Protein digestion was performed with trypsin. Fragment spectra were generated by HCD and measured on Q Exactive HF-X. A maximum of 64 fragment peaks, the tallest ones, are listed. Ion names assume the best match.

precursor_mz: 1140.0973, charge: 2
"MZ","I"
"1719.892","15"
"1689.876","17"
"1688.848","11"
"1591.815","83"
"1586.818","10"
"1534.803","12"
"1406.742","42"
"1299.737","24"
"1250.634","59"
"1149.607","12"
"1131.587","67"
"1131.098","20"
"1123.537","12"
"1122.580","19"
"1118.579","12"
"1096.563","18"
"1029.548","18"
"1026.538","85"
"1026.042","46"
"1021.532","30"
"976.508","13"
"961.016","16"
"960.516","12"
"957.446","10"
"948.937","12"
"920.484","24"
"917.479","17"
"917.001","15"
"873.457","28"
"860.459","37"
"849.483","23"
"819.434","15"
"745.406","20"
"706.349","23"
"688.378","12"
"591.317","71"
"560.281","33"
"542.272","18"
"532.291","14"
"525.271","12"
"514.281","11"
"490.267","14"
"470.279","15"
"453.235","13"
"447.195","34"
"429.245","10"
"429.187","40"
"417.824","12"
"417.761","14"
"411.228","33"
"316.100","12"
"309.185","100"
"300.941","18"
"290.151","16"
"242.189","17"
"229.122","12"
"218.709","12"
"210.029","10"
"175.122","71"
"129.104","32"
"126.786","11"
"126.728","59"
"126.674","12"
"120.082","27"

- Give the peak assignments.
  175.122	y1
290.151	y2
490.267	y4
591.317	y5
706.349	y6
819.434	y7
920.484	y8
1021.532	y9
1149.607	y10
1250.634	y11
1406.742	y13
1534.803	y14
1591.815	y15
1719.892	y16
860.459	y16++
917.001	y17++
960.516	y18++
1026.042	y19++
229.122	b2
447.195	b4
560.281	b5
688.378	b6
745.406	b7
873.457	b8
1029.548	b10
1688.848	b16
429.187	b4-H2O
542.272	b5-H2O
532.291	a5
1131.098	precursor-H2O++
1131.587	precursor-NH3++
242.189	int. LK
961.016	y18++ iso1
1026.538	y19++ iso1

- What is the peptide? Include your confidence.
  IDMSLKGQGVTQTTLDTTVDR
P(correct): 0.99

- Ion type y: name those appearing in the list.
  y1, y2, y4, y5, y6, y7, y8, y9, y10, y11, y13, y14, y15, y16, y17, y18 and y19.

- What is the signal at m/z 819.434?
  The peak at m/z 819.434 is assigned to y7, which represents the last 7 residues (LDTTVDR), charge 1+.